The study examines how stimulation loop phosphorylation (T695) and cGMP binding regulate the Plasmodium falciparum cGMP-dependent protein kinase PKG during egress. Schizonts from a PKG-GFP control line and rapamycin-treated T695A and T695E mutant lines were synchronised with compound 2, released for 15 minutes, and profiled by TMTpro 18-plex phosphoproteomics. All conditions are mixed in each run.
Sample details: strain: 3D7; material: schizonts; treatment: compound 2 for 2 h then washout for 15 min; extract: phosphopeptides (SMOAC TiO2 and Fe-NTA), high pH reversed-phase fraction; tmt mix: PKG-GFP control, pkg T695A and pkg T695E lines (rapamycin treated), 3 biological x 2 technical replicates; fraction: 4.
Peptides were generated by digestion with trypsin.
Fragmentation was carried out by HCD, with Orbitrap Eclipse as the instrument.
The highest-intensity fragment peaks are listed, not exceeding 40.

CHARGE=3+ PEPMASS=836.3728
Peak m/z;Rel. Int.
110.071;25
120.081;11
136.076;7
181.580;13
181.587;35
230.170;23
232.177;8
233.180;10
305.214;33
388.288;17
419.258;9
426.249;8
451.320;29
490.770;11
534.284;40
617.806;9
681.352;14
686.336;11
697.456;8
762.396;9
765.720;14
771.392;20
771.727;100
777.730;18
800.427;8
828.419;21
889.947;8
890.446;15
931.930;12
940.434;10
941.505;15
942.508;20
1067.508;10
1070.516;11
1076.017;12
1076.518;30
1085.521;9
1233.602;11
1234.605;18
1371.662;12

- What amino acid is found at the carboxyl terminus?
  Lysine (K)

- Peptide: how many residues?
  14 residues.

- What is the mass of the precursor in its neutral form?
  Mass (neutral) 2506.097 Da, computed as (m/z − 1.00728) × 3.

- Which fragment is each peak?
  H immonium	110.071
F immonium	120.081
intact tag	305.214
b_1	419.258
y_4(2+)	426.249
y_1	451.320
y_5(2+)	490.770
b_2	534.284
b_3	681.352
a_4	800.427
b_4	828.419
b_5	941.505

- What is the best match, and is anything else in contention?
  (+304.21)-NDFFLHS(+79.97)S(+79.97)DEERDK(+304.21)
Probability correct: 99%

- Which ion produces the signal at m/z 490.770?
  m/z 490.770 is identified as y_5(2+), representing the last 5 residues (EERDK), charge 2+.

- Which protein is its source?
  Sentrin-specific protease 1 (PF3D7_1233900, Q8I583), residues 433 to 446.

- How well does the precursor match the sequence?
  Against the calculated m/z of 836.3761, the error is -3.9 ppm.